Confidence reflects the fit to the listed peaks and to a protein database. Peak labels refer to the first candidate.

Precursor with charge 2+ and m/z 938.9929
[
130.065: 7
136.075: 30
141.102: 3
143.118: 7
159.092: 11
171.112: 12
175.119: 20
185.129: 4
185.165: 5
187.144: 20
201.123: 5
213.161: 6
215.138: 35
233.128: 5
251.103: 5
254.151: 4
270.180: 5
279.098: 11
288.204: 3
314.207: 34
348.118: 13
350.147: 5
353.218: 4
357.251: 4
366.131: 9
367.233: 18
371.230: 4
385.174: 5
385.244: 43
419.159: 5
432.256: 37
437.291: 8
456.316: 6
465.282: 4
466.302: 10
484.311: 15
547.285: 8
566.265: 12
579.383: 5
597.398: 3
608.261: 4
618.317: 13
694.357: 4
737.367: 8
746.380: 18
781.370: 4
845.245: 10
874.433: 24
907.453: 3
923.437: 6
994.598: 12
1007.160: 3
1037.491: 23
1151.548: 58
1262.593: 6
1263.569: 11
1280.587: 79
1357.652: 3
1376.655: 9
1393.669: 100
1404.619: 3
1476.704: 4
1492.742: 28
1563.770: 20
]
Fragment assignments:
* 136.08 = Imm-Y
* 143.12 = int(VA-CO)
* 171.11 = int(VA)
* 175.12 = y1
* 185.17 = int(LV-CO)
* 187.14 = a2
* 201.12 = int(SI)
* 213.16 = int(LV)
* 215.14 = b2
* 270.18 = int(VAV)
* 288.20 = y2
* 314.21 = b3
* 357.25 = a4
* 367.23 = b4-H2O
* 385.24 = b4
* 432.26 = y4
* 456.32 = a5
* 466.30 = b5-H2O
* 484.31 = b5
* 547.29 = y5
* 579.38 = b6-H2O
* 597.40 = b6
* 618.32 = y6
* 746.38 = y7
* 874.43 = y8
* 1037.49 = y9
* 1151.55 = y10
* 1262.59 = y11-H2O
* 1263.57 = y11-NH3
* 1280.59 = y11
* 1376.66 = y12-NH3
* 1393.67 = y12
* 1492.74 = y13
* 1563.77 = y14
Possible peptides:
1. TLVAVLENYQQADGSIR	0.99
PTMs: none; Calculated monoisotopic mass: 1875.9690 Da; Mass error: +1.2 ppm; Intensity explained: 80%; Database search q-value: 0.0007; From protein: Serine--tRNA ligase (serS, Q9I0M6); Organism: Pseudomonas aeruginosa; Measured neutral mass: 1875.971 Da; Order not fixed by the main ion series: T1-L2, G14-S15

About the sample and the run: Biological source: Pseudomonas aeruginosa BWHPSA046. Recorded for this sample: strain: PAO1; material: total cell lysate; extract: streptavidin enrichment of desthiobiotin-clicked proteins. Cleavage enzyme: trypsin. Tandem mass spectra were obtained on Q Exactive Plus. Peaks come from MaxQuant's processed lists, in which most multiply charged fragments are given as 1+.